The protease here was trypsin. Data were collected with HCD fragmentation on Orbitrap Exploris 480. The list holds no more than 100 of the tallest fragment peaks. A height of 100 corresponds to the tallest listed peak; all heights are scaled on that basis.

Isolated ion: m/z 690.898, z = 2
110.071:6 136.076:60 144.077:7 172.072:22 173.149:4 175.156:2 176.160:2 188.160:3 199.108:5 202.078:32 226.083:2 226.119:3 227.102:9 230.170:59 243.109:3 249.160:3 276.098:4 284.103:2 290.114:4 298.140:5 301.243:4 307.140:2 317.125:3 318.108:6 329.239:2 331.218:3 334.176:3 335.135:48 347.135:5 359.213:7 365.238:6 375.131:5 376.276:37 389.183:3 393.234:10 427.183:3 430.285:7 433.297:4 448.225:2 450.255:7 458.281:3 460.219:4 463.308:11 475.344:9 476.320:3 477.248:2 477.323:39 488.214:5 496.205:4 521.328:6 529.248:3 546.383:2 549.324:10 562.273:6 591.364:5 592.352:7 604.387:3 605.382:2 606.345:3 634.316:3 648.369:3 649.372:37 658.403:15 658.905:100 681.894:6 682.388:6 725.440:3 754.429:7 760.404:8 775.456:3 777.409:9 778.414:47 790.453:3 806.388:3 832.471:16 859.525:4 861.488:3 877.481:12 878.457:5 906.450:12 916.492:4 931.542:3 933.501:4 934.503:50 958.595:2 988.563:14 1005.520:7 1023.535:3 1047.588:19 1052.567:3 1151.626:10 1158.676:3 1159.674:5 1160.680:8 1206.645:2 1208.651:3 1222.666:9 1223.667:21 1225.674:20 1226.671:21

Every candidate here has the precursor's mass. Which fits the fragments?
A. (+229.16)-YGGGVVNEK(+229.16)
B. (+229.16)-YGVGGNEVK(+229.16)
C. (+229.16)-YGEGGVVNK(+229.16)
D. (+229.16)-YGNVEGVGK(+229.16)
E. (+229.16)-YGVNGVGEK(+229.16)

B, i.e. (+229.16)-YGVGGNEVK(+229.16).

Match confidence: almost certain, 99%
Annotation:
Imm-Y: 136.08
whole tag: 230.17
a1: 365.24
y1: 376.28
b1: 393.23
b2: 450.26
y2: 475.34
a3: 521.33
b3: 549.32
y3: 604.39
b4: 606.35
parent-H2O^2+: 681.89
parent-NH3^2+: 682.39
y5: 775.46
b6: 777.41
y6: 832.47
a7: 878.46
b7: 906.45
y7: 931.54
y8: 988.56
b8: 1005.52